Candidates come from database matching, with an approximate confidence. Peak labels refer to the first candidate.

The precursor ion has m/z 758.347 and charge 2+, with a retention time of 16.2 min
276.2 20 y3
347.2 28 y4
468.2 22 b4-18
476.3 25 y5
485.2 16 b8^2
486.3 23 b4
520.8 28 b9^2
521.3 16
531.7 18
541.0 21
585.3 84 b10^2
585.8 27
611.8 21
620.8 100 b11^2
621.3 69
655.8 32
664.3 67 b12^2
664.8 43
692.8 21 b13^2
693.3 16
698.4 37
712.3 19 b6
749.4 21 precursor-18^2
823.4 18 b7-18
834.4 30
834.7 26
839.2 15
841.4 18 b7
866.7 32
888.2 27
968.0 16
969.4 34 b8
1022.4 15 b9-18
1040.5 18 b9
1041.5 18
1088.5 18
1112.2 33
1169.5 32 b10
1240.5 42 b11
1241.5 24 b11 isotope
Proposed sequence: EAERPEEQAEASGL
Probability correct: 0.99
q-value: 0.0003
Source protein: A-kinase anchor protein 12 (AKAP12, Q02952)
Residues: 1073-1086
Taxon: Homo sapiens
Precursor neutral mass: 1514.679 Da
Order taken from the database: E1-R4, P5-E6

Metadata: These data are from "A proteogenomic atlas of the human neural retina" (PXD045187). Biological source: Homo sapiens. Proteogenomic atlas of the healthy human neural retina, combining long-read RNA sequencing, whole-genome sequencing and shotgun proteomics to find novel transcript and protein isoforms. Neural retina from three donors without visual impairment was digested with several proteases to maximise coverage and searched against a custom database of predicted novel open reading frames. Sample details: material: neural retina; clinical group: healthy (no visual impairment). The protease used was chymotrypsin. The mass spectrometer was timsTOF Pro 2. Expect fragment mass errors of up to 0.5 m/z.